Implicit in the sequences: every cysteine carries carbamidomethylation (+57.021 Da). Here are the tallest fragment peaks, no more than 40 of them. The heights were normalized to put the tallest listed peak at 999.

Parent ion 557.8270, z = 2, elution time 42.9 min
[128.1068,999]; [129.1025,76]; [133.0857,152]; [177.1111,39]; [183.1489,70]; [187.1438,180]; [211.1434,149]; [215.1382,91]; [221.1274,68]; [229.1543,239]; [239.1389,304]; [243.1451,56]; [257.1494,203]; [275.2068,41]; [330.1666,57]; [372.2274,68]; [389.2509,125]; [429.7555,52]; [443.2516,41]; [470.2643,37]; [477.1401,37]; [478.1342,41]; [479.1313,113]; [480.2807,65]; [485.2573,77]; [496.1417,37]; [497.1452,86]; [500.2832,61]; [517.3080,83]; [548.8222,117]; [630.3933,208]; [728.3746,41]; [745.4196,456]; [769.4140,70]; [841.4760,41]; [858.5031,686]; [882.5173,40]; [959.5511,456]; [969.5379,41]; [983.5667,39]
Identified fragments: [(275.2068, "y2"), (389.2509, "y3"), (517.3080, "y4"), (630.3933, "y5"), (745.4196, "y6"), (858.5031, "y7"), (429.7555, "y7++"), (959.5511, "y8"), (480.2807, "y8++"), (257.1494, "b2"), (485.2573, "b4"), (129.1025, "y1-H2O"), (372.2274, "y3-NH3"), (500.2832, "y4-NH3"), (841.4760, "y7-NH3"), (239.1389, "b2-H2O"), (128.1068, "a1"), (229.1543, "a2"), (548.8222, "precursor-H2O++"), (187.1438, "internal TL-CO"), (215.1382, "internal TL"), (243.1451, "internal NK"), (330.1666, "internal TLD"), (443.2516, "internal TLDI"), (470.2643, "internal LDIQ")]
Proposed peptide: (+42.01)-LTLDIQNKK [firm]
Modified residues: acetylation on the N-terminus | Error: +0.1 ppm | Matched intensity: 82% | Backbone bonds with an ion: 7 of 8 | Protein: Apolipoprotein B-100 (APOB, P04114) | Location: 1092-1100 | Order taken from the database: none

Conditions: In terms of species, the sample is from Homo sapiens. The digesting enzyme was trypsin. Peptide fragmentation: HCD.